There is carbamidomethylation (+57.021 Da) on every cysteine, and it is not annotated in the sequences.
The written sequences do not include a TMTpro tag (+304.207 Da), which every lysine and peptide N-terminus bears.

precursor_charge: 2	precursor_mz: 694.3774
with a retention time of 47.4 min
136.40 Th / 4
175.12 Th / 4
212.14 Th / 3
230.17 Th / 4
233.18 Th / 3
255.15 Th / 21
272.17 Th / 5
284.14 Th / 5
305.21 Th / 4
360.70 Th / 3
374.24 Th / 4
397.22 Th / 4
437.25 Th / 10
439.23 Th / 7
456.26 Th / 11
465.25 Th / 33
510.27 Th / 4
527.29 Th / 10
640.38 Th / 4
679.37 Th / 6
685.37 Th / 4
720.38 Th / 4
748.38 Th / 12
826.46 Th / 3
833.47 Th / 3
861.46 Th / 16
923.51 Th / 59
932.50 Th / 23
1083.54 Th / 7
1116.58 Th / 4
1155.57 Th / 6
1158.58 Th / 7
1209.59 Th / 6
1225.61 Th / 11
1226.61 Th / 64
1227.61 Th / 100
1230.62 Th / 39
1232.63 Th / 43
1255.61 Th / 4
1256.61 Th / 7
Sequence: CPWLAPSPR
Est. probability: 0.99
Alternative assignments: none
PTMs: only the fixed ones
Monoisotopic mass: 1386.7403 Da
Protein: Inactive hydroxysteroid dehydrogenase-like protein 1 (Hsdl1, Q8BTX9)
Protein's organism: Mus musculus
Ion assignments:
  175.12 y1
  255.15 y2-NH3
  272.17 y2
  284.14 PW internal
  305.21 intact tag
  397.22 PWL internal
  437.25 a1
  439.23 y4-NH3
  456.26 y4
  465.25 b1
  510.27 y5-NH3
  527.29 y5
  640.38 y6
  685.37 precursor-H2O 2+
  720.38 a3
  748.38 b3
  826.46 y7
  833.47 a4
  861.46 b4
  923.51 y8
  932.50 b5
  1116.58 b7

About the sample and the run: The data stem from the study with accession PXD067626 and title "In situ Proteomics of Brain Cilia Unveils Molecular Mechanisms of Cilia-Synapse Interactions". Biological source: Mus musculus. Recorded for this sample: extract: streptavidin-enriched biotinylated proteins; fraction: fraction 11. Proteolysis was carried out with trypsin. Note that fragmentation was by HCD.